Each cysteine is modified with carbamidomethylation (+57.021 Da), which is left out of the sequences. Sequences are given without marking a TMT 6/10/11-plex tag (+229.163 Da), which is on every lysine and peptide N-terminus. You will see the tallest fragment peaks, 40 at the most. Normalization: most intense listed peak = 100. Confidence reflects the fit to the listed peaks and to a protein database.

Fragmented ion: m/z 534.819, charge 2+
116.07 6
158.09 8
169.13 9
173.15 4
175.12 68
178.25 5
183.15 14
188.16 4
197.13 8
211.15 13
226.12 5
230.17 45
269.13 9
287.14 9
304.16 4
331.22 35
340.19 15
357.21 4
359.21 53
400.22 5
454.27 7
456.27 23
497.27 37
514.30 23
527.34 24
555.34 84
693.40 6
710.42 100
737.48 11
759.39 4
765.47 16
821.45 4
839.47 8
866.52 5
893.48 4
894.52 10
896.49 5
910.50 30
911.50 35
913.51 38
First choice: EPVPLER [0.95]
Share of listed intensity explained: 79%; Cleavages seen: 5 of 6; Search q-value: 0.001; Protein's organism: Desulfitobacterium hafniense; Order taken from the database: P4-L5
Fragment assignments: {"158.09": "y1-17", "169.13": "int(PV-28)", "175.12": "y1", "183.15": "int(PL-28)", "197.13": "int(PV)", "211.15": "int(PL)", "230.17": "tag ion", "287.14": "y2-17", "304.16": "y2", "331.22": "a1", "340.19": "int(PLE)", "359.21": "b1", "400.22": "y3-17", "456.27": "b2", "497.27": "y4-17", "514.30": "y4", "527.34": "a3", "555.34": "b3", "693.40": "y6-17", "710.42": "y6", "737.48": "a5", "765.47": "b5", "866.52": "a6", "894.52": "b6"}

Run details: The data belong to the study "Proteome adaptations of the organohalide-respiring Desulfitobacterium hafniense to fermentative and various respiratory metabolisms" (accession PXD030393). Sample source (organism): Desulfitobacterium hafniense DCB-2. Sample conditions: strain: DCB-2; material: cells; extract: OFF-Gel peptide fraction; fraction: 02. The peptides come from proteins digested with trypsin. Instrument used: Orbitrap Fusion Lumos. Fragmentation used: HCD.